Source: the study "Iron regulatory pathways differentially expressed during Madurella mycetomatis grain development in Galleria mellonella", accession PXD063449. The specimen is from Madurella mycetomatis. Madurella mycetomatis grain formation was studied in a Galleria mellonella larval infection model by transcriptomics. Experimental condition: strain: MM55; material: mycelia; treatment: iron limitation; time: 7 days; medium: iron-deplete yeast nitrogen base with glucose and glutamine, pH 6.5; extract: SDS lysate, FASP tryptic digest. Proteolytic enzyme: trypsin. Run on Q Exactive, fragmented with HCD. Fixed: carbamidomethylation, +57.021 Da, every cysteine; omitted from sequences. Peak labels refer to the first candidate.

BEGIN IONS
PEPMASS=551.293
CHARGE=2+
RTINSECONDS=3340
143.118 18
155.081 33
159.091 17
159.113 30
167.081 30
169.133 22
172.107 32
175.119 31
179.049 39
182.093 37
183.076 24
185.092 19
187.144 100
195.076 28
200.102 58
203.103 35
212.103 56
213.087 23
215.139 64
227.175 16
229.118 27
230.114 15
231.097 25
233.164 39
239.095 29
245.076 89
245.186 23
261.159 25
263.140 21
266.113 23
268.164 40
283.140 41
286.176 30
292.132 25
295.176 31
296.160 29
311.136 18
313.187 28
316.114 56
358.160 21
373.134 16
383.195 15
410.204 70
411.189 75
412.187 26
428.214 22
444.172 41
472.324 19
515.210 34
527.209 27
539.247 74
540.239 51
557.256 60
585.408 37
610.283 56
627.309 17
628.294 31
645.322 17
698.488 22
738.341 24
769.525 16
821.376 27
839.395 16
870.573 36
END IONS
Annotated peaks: y2 = 245.186 | b2 = 200.102 | b3 = 313.187 | b4 = 428.214 | b5 = 557.256 | b6 = 628.294 | y2-H2O = 227.175 | b2-H2O = 182.093 | b2-NH3 = 183.076 | b3-H2O = 295.176 | b3-NH3 = 296.160 | b4-H2O = 410.204 | b4-NH3 = 411.189 | b5-H2O = 539.247 | b6-H2O = 610.283 | b7-H2O = 738.341 | b8-H2O = 839.395 | a2 = 172.107 | int DEA = 316.114 | int IDE = 358.160 | int DEAQ = 444.172
Potential peptides:
1. QAIDEAQTIL: high, 99%
Mods: none
Calculated monoisotopic mass: 1100.5714 Da
Matched intensity: 38%
Protein's organism: Madurella mycetomatis
Termini: one end was not made by the enzyme
Stretches of unproven order: Q1-A2, Q7-T8